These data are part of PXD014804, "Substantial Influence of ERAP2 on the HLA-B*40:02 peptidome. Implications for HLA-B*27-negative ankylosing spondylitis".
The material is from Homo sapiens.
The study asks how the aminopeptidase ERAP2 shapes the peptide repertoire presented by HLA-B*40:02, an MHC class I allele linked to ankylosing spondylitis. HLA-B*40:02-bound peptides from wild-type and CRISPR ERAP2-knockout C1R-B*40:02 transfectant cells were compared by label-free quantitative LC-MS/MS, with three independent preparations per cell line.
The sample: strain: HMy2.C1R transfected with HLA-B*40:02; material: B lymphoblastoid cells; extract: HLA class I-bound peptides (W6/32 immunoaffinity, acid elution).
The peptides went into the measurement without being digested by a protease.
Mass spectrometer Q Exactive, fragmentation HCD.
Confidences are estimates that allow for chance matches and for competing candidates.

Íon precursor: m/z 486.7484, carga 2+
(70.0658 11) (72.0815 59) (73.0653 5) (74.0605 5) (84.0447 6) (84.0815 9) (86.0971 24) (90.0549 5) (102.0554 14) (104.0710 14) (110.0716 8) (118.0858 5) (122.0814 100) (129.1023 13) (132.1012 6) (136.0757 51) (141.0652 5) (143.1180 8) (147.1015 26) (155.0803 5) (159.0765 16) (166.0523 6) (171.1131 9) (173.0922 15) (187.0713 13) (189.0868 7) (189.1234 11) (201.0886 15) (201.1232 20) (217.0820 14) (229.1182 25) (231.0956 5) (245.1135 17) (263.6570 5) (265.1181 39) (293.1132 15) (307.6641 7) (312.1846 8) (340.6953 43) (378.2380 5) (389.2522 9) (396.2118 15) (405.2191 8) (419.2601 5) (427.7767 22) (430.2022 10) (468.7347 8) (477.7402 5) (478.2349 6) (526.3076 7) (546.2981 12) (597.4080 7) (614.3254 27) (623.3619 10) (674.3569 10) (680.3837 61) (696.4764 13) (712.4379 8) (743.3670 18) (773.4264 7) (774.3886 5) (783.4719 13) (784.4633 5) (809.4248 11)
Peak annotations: 132.10 [y1]; 389.25 [y3]; 526.31 [y4]; 263.66 [y4++]; 623.36 [y5]; 312.18 [y5++]; 680.38 [y6]; 340.70 [y6++]; 809.42 [y7]; 405.22 [y7++]; 293.11 [b2]; 396.21 [y7-H2O++]; 265.12 [a2]; 477.74 [precursor-H2O++]; 478.23 [precursor-NH3++]; 70.07 [immonium P]; 74.06 [immonium T]; 84.04 [immonium E-H2O]; 86.10 [immonium L/I]; 102.06 [immonium E]; 110.07 [immonium H]; 136.08 [immonium Y]
Best match: YEGPHRTL (confidence 99%)
Mods: none
Theoretical neutral mass: 971.4825 Da
Precursor error: -0.2 ppm
Share of listed intensity explained: 38%
Backbone bonds with an ion: 6 of 7
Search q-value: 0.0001
Source protein: Dendrin (DDN, O94850)
Protein positions: 233-240
Order taken from the database: R6-T7